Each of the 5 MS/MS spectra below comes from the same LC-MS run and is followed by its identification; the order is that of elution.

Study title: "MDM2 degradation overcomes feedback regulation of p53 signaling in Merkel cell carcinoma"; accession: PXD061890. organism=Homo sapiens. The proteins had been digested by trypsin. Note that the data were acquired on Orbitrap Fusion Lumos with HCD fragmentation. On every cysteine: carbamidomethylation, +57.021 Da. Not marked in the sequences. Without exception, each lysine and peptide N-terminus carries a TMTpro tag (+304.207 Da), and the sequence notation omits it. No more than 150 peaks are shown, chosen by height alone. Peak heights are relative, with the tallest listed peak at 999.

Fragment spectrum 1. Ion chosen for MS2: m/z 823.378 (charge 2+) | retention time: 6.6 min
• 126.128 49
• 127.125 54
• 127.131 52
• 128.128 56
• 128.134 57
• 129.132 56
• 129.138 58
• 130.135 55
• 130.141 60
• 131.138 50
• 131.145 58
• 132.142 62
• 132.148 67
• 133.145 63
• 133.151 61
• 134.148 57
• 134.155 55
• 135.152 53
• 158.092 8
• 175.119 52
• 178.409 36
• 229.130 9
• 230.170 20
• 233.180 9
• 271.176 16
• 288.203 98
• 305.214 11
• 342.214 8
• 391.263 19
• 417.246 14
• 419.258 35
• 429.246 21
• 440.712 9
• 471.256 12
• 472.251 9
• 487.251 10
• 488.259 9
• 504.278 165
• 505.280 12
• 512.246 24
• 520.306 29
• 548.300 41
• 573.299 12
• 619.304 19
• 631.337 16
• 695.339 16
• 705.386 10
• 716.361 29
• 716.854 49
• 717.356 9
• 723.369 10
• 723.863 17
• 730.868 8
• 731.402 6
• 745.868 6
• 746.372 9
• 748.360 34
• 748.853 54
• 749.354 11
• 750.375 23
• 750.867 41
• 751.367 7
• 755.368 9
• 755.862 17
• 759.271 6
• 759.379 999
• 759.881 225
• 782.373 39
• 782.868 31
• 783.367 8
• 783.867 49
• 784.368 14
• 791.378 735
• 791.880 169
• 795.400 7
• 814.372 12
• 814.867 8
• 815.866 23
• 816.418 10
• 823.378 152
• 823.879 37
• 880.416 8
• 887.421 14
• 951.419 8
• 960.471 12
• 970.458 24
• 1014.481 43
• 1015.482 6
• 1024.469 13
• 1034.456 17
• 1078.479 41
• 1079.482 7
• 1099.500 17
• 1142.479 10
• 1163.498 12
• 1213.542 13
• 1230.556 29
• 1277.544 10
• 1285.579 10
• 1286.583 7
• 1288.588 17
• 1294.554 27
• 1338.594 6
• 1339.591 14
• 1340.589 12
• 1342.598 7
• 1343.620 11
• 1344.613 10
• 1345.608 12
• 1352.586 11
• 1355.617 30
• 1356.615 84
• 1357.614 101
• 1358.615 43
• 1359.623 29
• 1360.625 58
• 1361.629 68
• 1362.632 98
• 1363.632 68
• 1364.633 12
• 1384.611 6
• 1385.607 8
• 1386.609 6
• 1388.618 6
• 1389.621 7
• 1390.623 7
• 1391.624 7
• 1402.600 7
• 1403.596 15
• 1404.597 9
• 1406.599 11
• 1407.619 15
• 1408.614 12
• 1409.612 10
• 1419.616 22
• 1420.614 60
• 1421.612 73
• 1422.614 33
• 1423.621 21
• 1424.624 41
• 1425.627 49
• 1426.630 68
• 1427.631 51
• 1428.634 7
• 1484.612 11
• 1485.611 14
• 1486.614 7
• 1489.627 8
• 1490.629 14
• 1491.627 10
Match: NEM(+15.99)QGM(+15.99)DSELR
Match probability: 90%
Matched intensity: 46%; Order not shown by the fragments: Q4-G5
Annotation:
ion	m/z
reporter	126.128
reporter	127.125
reporter	127.131
reporter	128.128
reporter	128.134
reporter	129.132
reporter	129.138
reporter	130.135
reporter	130.141
reporter	131.138
reporter	131.145
reporter	132.142
reporter	132.148
reporter	133.145
reporter	133.151
reporter	134.148
reporter	134.155
reporter	135.152
y1-17	158.092
y1	175.119
y2-17	271.176
y2	288.203
cleaved tag	305.214
a1	391.263
y3	417.246
b1	419.258
y4-17	487.251
y4	504.278
y4 M+1	505.280
a2	520.306
b2	548.300
y5	619.304
b3-64	631.337
b3	695.339
p-64(2+)	791.378
p-64(2+) M+1	791.880
p-18(2+)	814.372
p-18(2+) M+1	814.867
b5-64	816.418
p(2+)	823.378
p(2+) M+1	823.879
b5	880.416
y8-64	887.421
y8	951.419
y9-64	1034.456
b7-64	1078.479
b7-64 M+1	1079.482
b7	1142.479
y10-64	1163.498
b9-64	1294.554

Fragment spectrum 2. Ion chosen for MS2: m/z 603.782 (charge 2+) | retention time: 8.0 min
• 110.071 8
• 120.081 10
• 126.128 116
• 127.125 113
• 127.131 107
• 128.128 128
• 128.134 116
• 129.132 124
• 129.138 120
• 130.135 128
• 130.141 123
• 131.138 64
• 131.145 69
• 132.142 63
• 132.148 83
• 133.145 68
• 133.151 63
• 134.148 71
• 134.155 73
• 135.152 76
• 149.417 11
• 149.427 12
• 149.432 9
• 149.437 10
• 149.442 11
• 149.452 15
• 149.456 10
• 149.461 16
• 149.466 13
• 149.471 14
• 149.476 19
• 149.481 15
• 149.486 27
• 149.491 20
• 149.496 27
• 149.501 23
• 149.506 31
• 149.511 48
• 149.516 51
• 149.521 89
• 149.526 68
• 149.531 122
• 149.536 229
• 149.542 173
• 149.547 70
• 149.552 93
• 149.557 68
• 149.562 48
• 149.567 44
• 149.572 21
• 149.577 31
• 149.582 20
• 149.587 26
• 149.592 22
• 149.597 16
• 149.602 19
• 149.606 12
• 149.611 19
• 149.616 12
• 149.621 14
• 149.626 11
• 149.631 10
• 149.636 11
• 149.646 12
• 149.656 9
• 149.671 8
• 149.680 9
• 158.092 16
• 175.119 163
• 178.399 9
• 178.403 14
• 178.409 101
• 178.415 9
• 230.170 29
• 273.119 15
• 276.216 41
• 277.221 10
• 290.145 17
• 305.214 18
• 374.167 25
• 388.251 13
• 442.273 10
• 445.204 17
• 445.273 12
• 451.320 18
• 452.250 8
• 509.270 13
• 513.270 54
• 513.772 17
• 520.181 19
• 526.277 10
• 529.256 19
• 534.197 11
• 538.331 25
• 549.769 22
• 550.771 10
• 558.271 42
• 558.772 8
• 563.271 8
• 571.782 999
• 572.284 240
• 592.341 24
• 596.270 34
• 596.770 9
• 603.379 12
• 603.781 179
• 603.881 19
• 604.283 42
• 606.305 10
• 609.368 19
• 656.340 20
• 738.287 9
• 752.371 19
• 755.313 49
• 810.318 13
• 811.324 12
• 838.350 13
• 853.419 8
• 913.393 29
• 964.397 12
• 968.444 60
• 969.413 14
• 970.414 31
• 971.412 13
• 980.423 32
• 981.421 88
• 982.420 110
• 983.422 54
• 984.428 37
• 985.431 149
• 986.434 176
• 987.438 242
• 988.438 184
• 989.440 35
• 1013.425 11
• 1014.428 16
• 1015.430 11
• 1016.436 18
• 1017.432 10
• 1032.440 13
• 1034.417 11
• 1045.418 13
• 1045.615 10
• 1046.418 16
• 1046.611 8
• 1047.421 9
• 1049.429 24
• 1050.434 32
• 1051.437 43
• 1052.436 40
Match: M(+15.99)GFCTDR
Match probability: 90%
Matched intensity: 50%; Order not shown by the fragments: C4-T5
Annotation:
ion	m/z
imm F	120.081
reporter	126.128
reporter	127.125
reporter	127.131
reporter	128.128
reporter	128.134
reporter	129.132
reporter	129.138
reporter	130.135
reporter	130.141
reporter	131.138
reporter	131.145
reporter	132.142
reporter	132.148
reporter	133.145
reporter	133.151
reporter	134.148
reporter	134.155
reporter	135.152
y1-17	158.092
y1	175.119
y2-17	273.119
y2	290.145
cleaved tag	305.214
y3-17	374.167
b2-64	445.273
b1	452.250
b2	509.270
y4-17	534.197
p-64(2+)	571.782
p-64(2+) M+1	572.284
b3-64	592.341
p(2+)	603.781
p(2+) M+1	604.283
b3	656.340
y6-17	738.287
b4-64	752.371
y6	755.313
b5-64	853.419
b6-64	968.444
b6-18	1014.428
b6-18 M+1	1015.430
b6	1032.440

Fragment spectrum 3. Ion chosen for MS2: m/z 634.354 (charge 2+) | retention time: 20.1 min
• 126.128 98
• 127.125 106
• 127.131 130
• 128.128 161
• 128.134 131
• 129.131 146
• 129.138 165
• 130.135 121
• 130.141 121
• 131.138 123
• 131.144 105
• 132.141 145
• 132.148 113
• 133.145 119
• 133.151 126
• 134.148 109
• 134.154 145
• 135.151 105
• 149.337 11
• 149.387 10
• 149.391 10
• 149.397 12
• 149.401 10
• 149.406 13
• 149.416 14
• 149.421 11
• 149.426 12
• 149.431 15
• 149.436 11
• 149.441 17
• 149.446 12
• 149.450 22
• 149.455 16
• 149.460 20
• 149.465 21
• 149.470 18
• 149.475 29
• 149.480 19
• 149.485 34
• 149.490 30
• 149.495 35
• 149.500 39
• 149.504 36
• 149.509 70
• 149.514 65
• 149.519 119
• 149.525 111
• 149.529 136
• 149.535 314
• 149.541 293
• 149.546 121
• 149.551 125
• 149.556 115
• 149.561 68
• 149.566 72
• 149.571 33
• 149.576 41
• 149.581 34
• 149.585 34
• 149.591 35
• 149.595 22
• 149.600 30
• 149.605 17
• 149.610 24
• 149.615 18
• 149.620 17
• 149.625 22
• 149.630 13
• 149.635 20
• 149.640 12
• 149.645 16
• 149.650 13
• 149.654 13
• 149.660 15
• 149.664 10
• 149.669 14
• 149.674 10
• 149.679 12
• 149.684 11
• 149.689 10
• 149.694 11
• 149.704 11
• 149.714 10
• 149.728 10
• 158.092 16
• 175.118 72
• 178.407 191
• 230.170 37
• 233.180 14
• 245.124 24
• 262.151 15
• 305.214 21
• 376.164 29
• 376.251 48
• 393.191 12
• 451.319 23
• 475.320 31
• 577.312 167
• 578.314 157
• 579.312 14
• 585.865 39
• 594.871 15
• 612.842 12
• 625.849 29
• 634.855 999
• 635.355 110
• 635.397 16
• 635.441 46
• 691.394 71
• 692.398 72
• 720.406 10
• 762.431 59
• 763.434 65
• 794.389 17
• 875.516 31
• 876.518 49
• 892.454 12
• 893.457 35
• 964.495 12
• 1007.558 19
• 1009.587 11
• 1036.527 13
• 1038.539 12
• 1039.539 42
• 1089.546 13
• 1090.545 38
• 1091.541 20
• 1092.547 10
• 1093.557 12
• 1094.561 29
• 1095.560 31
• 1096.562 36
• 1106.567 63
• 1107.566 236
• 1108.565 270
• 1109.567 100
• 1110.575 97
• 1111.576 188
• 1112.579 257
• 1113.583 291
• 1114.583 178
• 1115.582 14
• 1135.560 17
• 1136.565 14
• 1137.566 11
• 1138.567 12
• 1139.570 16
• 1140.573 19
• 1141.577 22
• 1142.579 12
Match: AVTDAIMSR
Match probability: 90%
Matched intensity: 30%; Order not shown by the fragments: T3-D4
Annotation:
ion	m/z
reporter	126.128
reporter	127.125
reporter	127.131
reporter	128.128
reporter	128.134
reporter	129.131
reporter	129.138
reporter	130.135
reporter	130.141
reporter	131.138
reporter	131.144
reporter	132.141
reporter	132.148
reporter	133.145
reporter	133.151
reporter	134.148
reporter	134.154
reporter	135.151
y1-17	158.092
y1	175.118
y2-17	245.124
y2	262.151
cleaved tag	305.214
y3-17	376.164
b1	376.251
y3	393.191
b2	475.320
y5	577.312
b4	691.394
b5	762.431
b6	875.516
y8	892.454

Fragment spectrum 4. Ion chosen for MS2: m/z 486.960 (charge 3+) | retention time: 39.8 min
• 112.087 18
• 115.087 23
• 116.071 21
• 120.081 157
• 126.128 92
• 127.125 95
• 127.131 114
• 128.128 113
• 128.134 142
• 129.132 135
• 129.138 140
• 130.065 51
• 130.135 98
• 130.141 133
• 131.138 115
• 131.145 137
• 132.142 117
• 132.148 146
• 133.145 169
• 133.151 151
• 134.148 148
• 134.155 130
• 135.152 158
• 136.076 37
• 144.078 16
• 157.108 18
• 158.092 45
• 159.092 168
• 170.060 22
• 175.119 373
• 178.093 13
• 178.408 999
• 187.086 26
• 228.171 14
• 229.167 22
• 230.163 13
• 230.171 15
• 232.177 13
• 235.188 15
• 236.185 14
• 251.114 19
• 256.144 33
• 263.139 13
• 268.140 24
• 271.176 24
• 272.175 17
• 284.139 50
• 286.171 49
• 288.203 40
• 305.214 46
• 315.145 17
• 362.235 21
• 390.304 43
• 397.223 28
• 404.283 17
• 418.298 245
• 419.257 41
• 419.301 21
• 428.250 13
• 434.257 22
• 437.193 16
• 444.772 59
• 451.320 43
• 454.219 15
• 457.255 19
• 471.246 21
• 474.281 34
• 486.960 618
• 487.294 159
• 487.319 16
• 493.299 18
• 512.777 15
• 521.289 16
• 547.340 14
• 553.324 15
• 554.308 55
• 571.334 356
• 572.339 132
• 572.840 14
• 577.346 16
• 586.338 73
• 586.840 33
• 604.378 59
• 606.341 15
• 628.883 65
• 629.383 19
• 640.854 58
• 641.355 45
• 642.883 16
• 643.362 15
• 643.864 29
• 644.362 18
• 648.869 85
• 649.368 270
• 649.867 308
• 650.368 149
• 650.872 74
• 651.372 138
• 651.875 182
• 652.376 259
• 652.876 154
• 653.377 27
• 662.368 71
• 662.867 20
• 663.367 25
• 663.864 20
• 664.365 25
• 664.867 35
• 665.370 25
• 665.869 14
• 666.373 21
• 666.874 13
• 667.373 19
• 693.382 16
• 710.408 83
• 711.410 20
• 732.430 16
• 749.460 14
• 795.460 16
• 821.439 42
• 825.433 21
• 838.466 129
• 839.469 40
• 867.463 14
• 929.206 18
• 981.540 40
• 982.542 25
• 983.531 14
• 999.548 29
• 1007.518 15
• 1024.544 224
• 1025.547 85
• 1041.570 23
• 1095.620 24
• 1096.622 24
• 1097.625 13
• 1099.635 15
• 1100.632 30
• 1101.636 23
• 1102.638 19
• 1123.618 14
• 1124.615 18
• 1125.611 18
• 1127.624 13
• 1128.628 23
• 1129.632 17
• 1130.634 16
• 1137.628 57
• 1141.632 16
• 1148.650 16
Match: LWQRPWLR
Match probability: 99%
Matched intensity: 55%; Order not shown by the fragments: none
Annotation:
ion	m/z
imm R-17	112.087
reporter	126.128
reporter	127.125
reporter	127.131
reporter	128.128
reporter	128.134
reporter	129.132
reporter	129.138
reporter	130.135
reporter	130.141
reporter	131.138
reporter	131.145
reporter	132.142
reporter	132.148
reporter	133.145
reporter	133.151
reporter	134.148
reporter	134.155
reporter	135.152
y1-18	157.108
y1-17	158.092
imm W	159.092
y1	175.119
y2-17	271.176
y4(2+)	286.171
y2	288.203
cleaved tag	305.214
a1	390.304
int(PWL)	397.223
b1	418.298
b1 M+1	419.301
y6(2+)	428.250
b4(2+)	444.772
y3-17	457.255
int(WQR)	471.246
y3	474.281
p(3+)	486.960
p(3+) M+1	487.294
b5(2+)	493.299
y7-17(2+)	512.777
y7(2+)	521.289
y4-18	553.324
y4-17	554.308
y4	571.334
y4 M+1	572.339
b6(2+)	586.338
b6(2+) M+1	586.840
b2	604.378
b7(2+)	642.883
y5-17	710.408
y5-17 M+1	711.410
b3	732.430
y6-17	838.466
y6-17 M+1	839.469
y7-17	1024.544
y7-17 M+1	1025.547
y7	1041.570

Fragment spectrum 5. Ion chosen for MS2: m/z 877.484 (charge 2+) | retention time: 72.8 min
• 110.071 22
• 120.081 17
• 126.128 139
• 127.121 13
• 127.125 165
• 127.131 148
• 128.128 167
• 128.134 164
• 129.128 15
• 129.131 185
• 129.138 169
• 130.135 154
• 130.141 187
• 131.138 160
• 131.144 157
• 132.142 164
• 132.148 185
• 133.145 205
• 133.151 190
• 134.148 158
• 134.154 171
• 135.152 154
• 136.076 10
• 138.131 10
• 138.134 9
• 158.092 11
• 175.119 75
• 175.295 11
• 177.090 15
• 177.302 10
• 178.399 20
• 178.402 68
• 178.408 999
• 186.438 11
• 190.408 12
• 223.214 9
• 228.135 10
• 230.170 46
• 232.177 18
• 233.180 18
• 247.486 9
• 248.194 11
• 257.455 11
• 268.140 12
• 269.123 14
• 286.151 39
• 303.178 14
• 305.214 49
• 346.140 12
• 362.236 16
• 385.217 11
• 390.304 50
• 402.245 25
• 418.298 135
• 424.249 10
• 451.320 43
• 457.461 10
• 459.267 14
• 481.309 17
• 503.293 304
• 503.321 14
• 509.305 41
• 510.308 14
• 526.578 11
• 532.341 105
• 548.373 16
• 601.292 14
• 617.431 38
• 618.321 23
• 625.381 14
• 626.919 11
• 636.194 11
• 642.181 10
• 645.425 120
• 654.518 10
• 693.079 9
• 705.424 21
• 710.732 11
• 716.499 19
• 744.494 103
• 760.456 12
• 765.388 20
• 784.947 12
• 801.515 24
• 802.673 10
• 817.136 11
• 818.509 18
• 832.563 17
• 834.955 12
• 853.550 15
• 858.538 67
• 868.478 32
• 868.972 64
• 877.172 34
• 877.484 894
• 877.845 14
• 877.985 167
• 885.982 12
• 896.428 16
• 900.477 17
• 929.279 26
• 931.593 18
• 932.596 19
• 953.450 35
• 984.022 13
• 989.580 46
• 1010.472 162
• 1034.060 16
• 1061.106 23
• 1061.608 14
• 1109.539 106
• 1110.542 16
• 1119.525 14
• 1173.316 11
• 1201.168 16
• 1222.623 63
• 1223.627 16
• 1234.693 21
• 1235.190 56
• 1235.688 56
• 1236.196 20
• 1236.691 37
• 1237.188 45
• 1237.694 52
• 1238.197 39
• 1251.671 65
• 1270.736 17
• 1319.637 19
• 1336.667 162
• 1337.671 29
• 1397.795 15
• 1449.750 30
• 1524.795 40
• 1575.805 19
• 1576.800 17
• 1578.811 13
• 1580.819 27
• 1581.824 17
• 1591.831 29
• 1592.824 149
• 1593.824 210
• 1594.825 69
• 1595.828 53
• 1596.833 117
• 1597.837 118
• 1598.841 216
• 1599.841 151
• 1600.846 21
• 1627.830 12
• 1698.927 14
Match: LNLVGGMFDTVQR
Match probability: 99%
Matched intensity: 63%; Order not shown by the fragments: none
Annotation:
ion	m/z
imm F	120.081
reporter	126.128
reporter	127.121
reporter	127.125
reporter	127.131
reporter	128.128
reporter	128.134
reporter	129.128
reporter	129.131
reporter	129.138
reporter	130.135
reporter	130.141
reporter	131.138
reporter	131.144
reporter	132.142
reporter	132.148
reporter	133.145
reporter	133.151
reporter	134.148
reporter	134.154
reporter	135.152
y1-17	158.092
y1	175.119
int(NL)	228.135
y2-17	286.151
y2	303.178
cleaved tag	305.214
y3-17	385.217
a1	390.304
y3	402.245
b1	418.298
y4	503.293
b2	532.341
y5-17	601.292
a3	617.431
y5	618.321
b3	645.425
a4	716.499
b4	744.494
y6	765.388
b5	801.515
b6	858.538
p-18(2+)	868.478
p-17(2+)	868.972
p(2+)	877.484
p(2+) M+1	877.985
y7	896.428
y8	953.450
b7	989.580
y9	1010.472
y10	1109.539
y10 M+1	1110.542
y11	1222.623
y11 M+1	1223.627
b9	1251.671
y12-17	1319.637
y12	1336.667
y12 M+1	1337.671